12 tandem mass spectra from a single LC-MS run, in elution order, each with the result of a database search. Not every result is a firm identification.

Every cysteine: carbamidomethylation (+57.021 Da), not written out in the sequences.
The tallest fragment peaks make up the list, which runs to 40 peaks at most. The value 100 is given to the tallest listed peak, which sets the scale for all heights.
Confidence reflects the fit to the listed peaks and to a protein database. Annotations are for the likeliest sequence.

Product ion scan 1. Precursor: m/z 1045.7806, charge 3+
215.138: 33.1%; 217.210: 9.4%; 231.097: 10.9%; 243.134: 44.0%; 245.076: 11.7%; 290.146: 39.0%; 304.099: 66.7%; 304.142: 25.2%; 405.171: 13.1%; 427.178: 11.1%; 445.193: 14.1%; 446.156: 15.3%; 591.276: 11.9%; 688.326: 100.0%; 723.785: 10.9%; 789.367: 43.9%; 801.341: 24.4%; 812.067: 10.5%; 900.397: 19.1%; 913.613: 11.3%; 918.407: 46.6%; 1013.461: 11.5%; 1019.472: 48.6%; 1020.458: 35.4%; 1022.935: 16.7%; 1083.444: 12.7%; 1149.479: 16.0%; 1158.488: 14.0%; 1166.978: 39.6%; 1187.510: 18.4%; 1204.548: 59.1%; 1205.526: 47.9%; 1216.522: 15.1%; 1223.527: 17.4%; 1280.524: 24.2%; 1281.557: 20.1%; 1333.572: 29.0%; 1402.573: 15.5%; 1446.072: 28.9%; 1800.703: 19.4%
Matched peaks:
y2 +DR	290.146
y3 +D	405.171
y5 +SV	591.276
y6 +P	688.326
y7 +T	789.367
y8 +E	918.407
y9 +T	1019.472
y11 +GQ	1204.548
y12 +E	1333.572
y21 2+	1166.978
y22 2+ +I	1223.527
y23 2+ +N	1280.524
y25 2+ +DE	1402.573
y26 2+ +S	1446.072
b2 +LE	243.134
b4 +SD	445.193
b16	1800.703
y8-H2O	900.397
y11-NH3	1187.510
b4-H2O	427.178
a2	215.138
internal TE	231.097
internal DE	245.076
Top candidate: LESDENICEAHAACAQ[+0.9840]EGQTETPSVDDR isolated at M+2
Reliability: 85%

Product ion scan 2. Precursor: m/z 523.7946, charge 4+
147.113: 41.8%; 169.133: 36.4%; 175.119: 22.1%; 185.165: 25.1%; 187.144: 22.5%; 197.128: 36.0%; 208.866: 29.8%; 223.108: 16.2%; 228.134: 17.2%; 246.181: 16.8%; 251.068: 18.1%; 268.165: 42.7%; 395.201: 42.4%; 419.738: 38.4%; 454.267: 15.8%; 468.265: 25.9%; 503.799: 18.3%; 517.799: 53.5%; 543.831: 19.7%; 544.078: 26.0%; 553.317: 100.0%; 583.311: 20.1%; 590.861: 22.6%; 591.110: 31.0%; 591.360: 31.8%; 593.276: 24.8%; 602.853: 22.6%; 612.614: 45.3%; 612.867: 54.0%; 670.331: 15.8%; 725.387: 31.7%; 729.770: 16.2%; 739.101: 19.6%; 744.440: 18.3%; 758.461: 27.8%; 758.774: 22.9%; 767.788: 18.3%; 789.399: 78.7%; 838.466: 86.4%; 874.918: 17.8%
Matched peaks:
y5	593.276
y7 +PV	789.399
y7 2+	395.201
b6	725.387
b7 +I	838.466
b7 2+	419.738
b8 2+ +P	468.265
b9 2+ +V	517.799
b10 2+ +A	553.317
b11 2+ +V	602.853
a2	185.165
internal PV-CO	169.133
internal PV	197.128
internal PVA	268.165
internal PVKE	454.267
internal PVKEE	583.311
Top candidate: VLHHTHIPVAVVPVKEEST
Reliability: 90%

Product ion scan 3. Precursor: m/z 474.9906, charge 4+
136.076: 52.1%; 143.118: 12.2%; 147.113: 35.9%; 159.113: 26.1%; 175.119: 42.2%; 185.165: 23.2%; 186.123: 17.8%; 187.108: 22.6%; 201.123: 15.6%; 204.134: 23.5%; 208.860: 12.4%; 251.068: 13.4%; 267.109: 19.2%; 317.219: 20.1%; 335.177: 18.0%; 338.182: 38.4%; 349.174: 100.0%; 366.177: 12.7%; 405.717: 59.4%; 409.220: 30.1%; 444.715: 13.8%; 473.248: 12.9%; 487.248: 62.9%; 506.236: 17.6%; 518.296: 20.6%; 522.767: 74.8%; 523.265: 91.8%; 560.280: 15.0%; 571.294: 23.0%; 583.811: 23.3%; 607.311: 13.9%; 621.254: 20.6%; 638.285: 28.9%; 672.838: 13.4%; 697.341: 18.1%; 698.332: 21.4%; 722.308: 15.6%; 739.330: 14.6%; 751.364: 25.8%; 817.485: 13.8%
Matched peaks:
y1 +R	175.119
y2 +Y	338.182
y3 +A	409.220
y4 +N	523.265
y5 +D	638.285
y6 +T	739.330
b2 +HE	267.109
b3 +V	366.177
b5 +PP	560.280
b6 +H	697.341
b6 2+	349.174
b7 2+ +I	405.717
b8 2+ +Y	487.248
b9 2+ +A	522.767
y4-NH3	506.236
y6-NH3	722.308
immonium Y	136.076
Top candidate: HEVPPHIYAITDNAYR isolated at M+1
Reliability: 99%

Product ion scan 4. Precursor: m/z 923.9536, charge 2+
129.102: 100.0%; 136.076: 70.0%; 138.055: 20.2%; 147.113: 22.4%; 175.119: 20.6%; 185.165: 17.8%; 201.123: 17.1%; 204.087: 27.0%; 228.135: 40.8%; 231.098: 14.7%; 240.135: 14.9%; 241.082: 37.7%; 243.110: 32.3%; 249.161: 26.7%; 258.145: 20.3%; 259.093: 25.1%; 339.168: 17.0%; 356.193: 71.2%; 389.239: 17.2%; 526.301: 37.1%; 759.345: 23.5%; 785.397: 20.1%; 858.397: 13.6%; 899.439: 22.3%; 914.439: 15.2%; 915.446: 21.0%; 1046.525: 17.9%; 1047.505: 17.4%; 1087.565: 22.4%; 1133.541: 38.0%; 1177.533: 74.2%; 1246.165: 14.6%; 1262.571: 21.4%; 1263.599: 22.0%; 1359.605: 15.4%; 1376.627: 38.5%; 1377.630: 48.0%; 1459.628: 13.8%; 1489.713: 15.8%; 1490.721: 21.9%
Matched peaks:
y1 +K	147.113
y3 +LE	389.239
y4 +H	526.301
y6 +CV	785.397
y7 +N	899.439
y9 +SF	1133.541
y11 +NE	1376.627
y12 +L	1489.713
b2 +IN	228.135
b3 +Q	356.193
y1-H2O	129.102
y2-H2O	258.145
y11-NH3	1359.605
b3-NH3	339.168
parent-NH3 2+	914.439
y11 iso1	1377.630
y12 iso1	1490.721
Top candidate: INQLNESFNCVHLEK isolated at M+2
Reliability: 99%

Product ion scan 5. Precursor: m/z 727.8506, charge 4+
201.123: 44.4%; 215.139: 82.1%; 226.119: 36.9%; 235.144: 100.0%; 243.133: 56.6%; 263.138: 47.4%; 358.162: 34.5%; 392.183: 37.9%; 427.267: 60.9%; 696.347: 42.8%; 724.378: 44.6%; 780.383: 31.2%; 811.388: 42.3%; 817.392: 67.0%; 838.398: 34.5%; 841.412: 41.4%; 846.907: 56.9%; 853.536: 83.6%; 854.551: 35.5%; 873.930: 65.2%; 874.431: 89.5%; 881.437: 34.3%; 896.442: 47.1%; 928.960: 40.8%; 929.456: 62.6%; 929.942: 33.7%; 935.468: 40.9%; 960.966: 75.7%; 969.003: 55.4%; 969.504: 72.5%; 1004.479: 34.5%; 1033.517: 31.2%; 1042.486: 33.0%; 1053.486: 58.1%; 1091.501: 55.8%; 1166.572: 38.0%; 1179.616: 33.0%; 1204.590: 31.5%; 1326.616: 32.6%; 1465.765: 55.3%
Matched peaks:
y8	841.412
y9 +Y	1004.479
y10 +S	1091.501
y11 +L	1204.590
y15 2+	817.392
y16 2+ +L	873.930
y17-H2O 2+	928.960
y17-NH3 2+	929.456
b20-NH3 2+	1053.486
y16 2+ iso1	874.431
Top candidate: VGWSTDSAN[+0.9840]LQLGEDKLSYGYDSSGKK isolated at M+2
Reliability: 30%
Next best: VGWSTDSANLQLGEDKLSYGYDSSGKK isolated at M+3 [25%]; VGWSTDSANLQ[+0.9840]LGEDKLSYGYDSSGKK isolated at M+2 [5%]
A deamidated peptide is hard to tell from a heavier isotope of the unmodified one.

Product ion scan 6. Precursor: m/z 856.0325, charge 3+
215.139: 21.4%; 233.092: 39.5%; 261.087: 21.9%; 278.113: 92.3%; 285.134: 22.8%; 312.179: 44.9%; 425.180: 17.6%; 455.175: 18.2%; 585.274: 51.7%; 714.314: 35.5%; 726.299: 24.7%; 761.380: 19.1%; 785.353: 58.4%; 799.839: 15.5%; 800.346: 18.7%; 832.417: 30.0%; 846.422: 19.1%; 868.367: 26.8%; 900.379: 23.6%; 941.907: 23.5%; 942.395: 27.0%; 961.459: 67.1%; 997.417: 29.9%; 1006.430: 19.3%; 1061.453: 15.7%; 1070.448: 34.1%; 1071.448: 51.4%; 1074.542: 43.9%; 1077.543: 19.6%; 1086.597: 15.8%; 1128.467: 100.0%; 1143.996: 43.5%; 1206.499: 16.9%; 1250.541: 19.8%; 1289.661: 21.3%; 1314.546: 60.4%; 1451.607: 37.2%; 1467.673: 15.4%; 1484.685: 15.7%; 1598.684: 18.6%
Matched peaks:
y2 +HR	312.179
y5 +GSE	585.274
y6 +E	714.314
y7 +A	785.353
y8 +D	900.379
y10 +GN	1071.448
y11 +G	1128.467
y12 +W	1314.546
y13 +H	1451.607
y13 2+	726.299
y14 +F	1598.684
y14 2+	799.839
y15 2+ +H	868.367
y16 2+ +F	941.907
y18 2+ +EQ	1070.448
y19 2+ +F	1143.996
b2 +YN	278.113
b3 +F	425.180
b9	1250.541
y17-NH3 2+	997.417
y18-H2O 2+	1061.453
b2-NH3	261.087
internal FH	285.134
y14 2+ iso1	800.346
Top candidate: YNFEQFHFHWGGNDAEGSEHR isolated at M+2
Reliability: 99%

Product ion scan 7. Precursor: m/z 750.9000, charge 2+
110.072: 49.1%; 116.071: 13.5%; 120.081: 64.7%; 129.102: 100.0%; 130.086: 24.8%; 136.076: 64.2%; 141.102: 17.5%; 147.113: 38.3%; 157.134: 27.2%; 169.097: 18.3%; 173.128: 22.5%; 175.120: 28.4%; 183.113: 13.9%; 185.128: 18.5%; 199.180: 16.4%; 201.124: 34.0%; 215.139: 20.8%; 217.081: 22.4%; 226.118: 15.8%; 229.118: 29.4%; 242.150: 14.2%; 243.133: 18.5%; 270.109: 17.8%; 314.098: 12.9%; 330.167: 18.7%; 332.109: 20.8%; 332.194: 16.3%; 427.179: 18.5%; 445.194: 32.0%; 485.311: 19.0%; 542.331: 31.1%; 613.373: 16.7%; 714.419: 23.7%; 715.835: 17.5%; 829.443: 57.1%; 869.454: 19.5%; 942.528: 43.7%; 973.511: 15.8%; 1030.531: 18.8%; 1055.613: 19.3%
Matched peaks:
y1 +K	147.113
y4 +PQL	485.311
y5 +G	542.331
y6 +A	613.373
y7 +T	714.419
y8 +D	829.443
y9 +L	942.528
y10 +L	1055.613
b2 +ID	229.118
b4 +SE	445.194
y1-H2O	129.102
y1-NH3	130.086
b4-H2O	427.179
a2	201.124
internal AGP	226.118
internal DSE-H2O	314.098
internal SEL	330.167
internal DSE	332.109
Top candidate: IDSELLDTAGPQLK isolated at M+1
Reliability: 99%

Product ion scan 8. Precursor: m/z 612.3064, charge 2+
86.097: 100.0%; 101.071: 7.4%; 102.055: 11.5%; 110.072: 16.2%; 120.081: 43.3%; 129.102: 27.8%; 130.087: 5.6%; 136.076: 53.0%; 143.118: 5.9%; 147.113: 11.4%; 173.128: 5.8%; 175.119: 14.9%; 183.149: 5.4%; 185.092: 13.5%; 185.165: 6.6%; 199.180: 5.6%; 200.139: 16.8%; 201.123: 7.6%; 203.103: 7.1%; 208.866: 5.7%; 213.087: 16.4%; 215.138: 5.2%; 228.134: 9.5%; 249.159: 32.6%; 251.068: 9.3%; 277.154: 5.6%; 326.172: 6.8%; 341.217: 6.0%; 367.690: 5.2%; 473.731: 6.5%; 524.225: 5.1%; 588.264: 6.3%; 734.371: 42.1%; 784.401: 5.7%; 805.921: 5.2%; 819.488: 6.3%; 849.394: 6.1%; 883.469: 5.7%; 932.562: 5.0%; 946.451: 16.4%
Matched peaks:
y1 +K	147.113
y6	734.371
y6 2+	367.690
y7 +D	849.394
y8 +P	946.451
y8 2+	473.731
b2 +YL	277.154
y1-H2O	129.102
y1-NH3	130.087
a2	249.159
internal PD-CO	185.092
internal PD	213.087
internal LPD	326.172
internal PLDFD	588.264
immonium L/I	86.097
immonium F	120.081
immonium Y	136.076
Top candidate: YLPDPLDFDK isolated at M+1
Reliability: 99%

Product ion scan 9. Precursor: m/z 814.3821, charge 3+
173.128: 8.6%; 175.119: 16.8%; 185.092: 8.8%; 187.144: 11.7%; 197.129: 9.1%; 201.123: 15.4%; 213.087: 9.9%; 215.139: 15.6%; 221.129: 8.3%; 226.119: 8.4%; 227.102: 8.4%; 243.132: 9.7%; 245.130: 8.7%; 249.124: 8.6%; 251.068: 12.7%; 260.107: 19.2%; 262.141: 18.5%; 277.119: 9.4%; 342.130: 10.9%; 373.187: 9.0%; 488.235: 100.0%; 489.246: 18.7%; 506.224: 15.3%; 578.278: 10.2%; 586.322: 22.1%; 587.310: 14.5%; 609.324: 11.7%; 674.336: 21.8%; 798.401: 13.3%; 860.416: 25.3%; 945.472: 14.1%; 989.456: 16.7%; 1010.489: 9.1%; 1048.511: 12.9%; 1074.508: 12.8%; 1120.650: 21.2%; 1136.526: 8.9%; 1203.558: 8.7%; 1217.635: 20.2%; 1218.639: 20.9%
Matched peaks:
y2 +DK	262.141
y4 +PE	488.235
y5 +V	587.310
y6 +S	674.336
y7 +W	860.416
y8 +E	989.456
y9 +F	1136.526
b5	586.322
b7 +PD	798.401
b8 +F	945.472
b9 +E	1074.508
b10 +E	1203.558
b2-NH3	226.119
internal PD-CO	185.092
internal TL-CO	187.144
internal VP	197.129
internal PD	213.087
internal TL	215.139
internal TF-CO	221.129
internal EP	227.102
internal LE	243.132
internal TF	249.124
internal FE	277.119
internal EPD	342.130
internal WSV	373.187
Top candidate: KNTLEPDFEETFEWSVPEDK isolated at M+1
Reliability: 99%

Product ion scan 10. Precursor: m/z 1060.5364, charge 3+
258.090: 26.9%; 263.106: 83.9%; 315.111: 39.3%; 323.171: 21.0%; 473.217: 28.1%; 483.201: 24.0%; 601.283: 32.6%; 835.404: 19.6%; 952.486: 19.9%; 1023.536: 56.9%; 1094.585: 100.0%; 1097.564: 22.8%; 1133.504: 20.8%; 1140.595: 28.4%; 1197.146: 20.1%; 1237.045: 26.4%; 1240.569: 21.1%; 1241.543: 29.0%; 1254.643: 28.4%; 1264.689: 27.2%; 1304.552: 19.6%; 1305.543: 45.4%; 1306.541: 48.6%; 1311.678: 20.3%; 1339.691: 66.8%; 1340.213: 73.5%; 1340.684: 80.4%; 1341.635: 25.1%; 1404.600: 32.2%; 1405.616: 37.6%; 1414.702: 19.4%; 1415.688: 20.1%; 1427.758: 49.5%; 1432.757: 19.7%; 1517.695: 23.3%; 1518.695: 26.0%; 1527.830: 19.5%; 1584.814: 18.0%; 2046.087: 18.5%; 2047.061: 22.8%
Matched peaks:
y10	1094.585
y12 +GI	1264.689
y13 +Y	1427.758
y19	2046.087
y19 2+	1023.536
y21 2+ +SF	1140.595
y22 2+ +I	1197.146
y23 2+ +D	1254.643
y25 2+ +GL	1339.691
y27 2+ +SV	1432.757
b3 +GPC	315.111
b5-H2O	483.201
b27-H2O 2+	1415.688
Top candidate: GPCSVGLDISFPGVEHVYGIPEHADTLALK isolated at M+1
Reliability: 90%

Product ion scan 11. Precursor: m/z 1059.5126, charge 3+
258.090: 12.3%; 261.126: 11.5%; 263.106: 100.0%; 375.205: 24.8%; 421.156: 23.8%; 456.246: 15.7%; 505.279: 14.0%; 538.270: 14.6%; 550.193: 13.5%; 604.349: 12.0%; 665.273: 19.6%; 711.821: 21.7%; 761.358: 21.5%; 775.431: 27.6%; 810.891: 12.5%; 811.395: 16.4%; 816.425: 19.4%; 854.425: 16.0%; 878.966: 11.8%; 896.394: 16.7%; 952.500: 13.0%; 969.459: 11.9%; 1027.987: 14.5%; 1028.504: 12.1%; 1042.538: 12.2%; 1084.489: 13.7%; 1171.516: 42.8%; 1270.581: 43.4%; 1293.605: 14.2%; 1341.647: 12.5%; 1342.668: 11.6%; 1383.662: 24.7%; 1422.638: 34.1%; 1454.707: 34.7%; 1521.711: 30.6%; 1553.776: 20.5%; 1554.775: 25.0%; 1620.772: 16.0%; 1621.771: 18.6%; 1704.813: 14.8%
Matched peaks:
y3 +PMK	375.205
y4 +Y	538.270
y7 +GMK	854.425
y8 +D	969.459
y9 +D	1084.489
y10 +S	1171.516
y11 +V	1270.581
y12 +I	1383.662
y13 +A	1454.707
y14 +V	1553.776
b7	775.431
b12	1293.605
b13 +E	1422.638
b13 2+	711.821
b14 +V	1521.711
b14 2+	761.358
b15 +V	1620.772
b15 2+	810.891
b18 2+ +VAI	952.500
y2-NH3	261.126
b15 2+ iso1	811.395
y14 iso1	1554.775
b15 iso1	1621.771
Top candidate: KLDTFGLSSDNDEVVVAIVSDDGMKYPMK isolated at M+3
Reliability: 99%

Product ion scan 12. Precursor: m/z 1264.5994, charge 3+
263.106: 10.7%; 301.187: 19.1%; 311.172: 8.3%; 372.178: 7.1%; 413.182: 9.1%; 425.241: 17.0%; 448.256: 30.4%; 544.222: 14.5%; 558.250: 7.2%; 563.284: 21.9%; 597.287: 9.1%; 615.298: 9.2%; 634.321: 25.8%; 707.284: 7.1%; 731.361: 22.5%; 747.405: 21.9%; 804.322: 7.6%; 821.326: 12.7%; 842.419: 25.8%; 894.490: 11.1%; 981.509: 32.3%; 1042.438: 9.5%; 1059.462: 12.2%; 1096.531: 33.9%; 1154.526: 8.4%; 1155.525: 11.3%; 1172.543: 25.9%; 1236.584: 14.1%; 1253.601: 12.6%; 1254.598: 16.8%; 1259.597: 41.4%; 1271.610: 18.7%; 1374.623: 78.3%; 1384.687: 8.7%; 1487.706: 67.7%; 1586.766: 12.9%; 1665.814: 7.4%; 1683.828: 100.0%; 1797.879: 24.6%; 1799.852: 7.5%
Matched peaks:
y3 +GPK	301.187
y4 +F	448.256
y5 +D	563.284
y6 +A	634.321
y7 +L	747.405
b3 +IEE	372.178
b6 +ATA	615.298
b10	1059.462
b11 +L	1172.543
b12 +V	1271.610
b13 +L	1384.687
b6-H2O	597.287
b10-NH3	1042.438
b11-H2O	1154.526
b11-NH3	1155.525
b12-H2O	1253.601
b12-NH3	1254.598
internal NPV	311.172
internal PVLD	425.241
Top candidate: IEEATASENNLVLEDADYNPVLDYDSYLADFGPK isolated at M+1
Reliability: 85%
Next best: IEEATASENNLVLEDADYN[+0.9840]PVLDYDSYLADFGPK [5%]
A deamidated peptide is hard to tell from a heavier isotope of the unmodified one.

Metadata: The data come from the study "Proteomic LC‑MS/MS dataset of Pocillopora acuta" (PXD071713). The biological source of the sample is Pocillopora acuta. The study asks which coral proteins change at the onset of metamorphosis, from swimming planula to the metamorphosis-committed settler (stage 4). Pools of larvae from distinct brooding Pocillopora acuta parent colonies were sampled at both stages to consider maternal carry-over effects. Recorded for this sample: material: whole larvae (pool of 10); time: planula larva. The protease used was trypsin. Acquisition: HCD on Q Exactive HF.